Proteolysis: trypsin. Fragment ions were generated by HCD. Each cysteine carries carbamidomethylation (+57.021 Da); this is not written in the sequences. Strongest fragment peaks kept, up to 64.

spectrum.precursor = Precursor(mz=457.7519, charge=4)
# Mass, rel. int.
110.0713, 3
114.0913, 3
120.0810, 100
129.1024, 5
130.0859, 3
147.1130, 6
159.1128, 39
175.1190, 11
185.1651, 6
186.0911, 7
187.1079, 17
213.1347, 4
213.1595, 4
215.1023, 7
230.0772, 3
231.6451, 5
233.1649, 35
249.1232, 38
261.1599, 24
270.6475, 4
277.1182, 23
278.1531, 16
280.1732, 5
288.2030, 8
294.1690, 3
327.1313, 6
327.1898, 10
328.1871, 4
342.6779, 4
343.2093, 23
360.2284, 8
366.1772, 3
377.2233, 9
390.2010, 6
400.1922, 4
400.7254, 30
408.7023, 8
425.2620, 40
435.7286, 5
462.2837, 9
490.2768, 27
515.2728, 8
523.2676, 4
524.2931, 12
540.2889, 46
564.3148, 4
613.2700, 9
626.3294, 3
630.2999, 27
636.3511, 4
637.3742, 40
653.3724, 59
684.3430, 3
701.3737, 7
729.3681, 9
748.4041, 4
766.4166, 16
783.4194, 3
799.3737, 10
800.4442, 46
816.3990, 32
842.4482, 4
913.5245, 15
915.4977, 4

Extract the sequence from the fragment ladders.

A neutral mass of 1826.978 Da follows from the precursor at m/z 457.7519 with charge 4+.

y series (read from the C-terminus; start 19.018, water plus a proton):
y1 175.1190: +156.1012 = R
y2 288.2030: +113.0840 = L/I
y3 425.2620: +137.0590 = H
y4 540.2889: +115.0269 = D
y5 653.3724: +113.0835 = L/I
y6 800.4442: +147.0718 = F
y7 913.5245: +113.0803 = L/I
How far from the last y ion to MH+? 914.46 = a gap (residues unknown)

b series read N-terminus first; origin at a proton (1.007):
b2 187.1079: +186.1006 = tentatively S + V, order unknown
b3 343.2093: +156.1014 = R
b4 490.2768: +147.0675 = F
b6 701.3737: +211.0969 = tentatively N + P, order unknown
b7 816.3990: +115.0253 = D

The complement of y 913.5245 lies 99.07 from b 816.3990: V

That gives [186.1006]RF[211.0969]DVLFLDHLR; these steps do not settle the rest. Leu and Ile weigh the same, so both are written L.

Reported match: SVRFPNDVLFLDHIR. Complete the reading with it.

Gap 186.1006 -> SV (186.100)
Gap 211.0969 -> PN (211.096)
The peptide's calculated mass is 1826.979 Da.

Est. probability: 0.99
Ions assigned: [(110.0713, "imm. H"), (120.0810, "imm. F"), (159.1128, "a2+"), (175.1190, "y1+"), (185.1651, "int VL-CO"), (187.1079, "b2+"), (213.1347, "y3++"), (213.1595, "int VL"), (215.1023, "int DV"), (230.0772, "int ND"), (233.1649, "int LF-CO"), (261.1599, "int LF"), (270.6475, "y4++"), (288.2030, "y2+"), (294.1690, "b5++"), (327.1313, "int PND"), (327.1898, "y5++"), (328.1871, "int DVL"), (342.6779, "b6-NH3++"), (343.2093, "b3+"), (360.2284, "int VLF"), (366.1772, "int LDH"), (400.1922, "b7-NH3++"), (400.7254, "y6++"), (408.7023, "b7++"), (425.2620, "y3+"), (462.2837, "a4+"), (490.2768, "b4+"), (515.2728, "int RFPN"), (523.2676, "y4-NH3+"), (540.2889, "y4+"), (564.3148, "y9++"), (636.3511, "y5-NH3+"), (653.3724, "y5+"), (684.3430, "b6-NH3+"), (701.3737, "b6+"), (783.4194, "y6-NH3+"), (799.3737, "b7-NH3+"), (800.4442, "y6+"), (816.3990, "b7+"), (913.5245, "y7+")]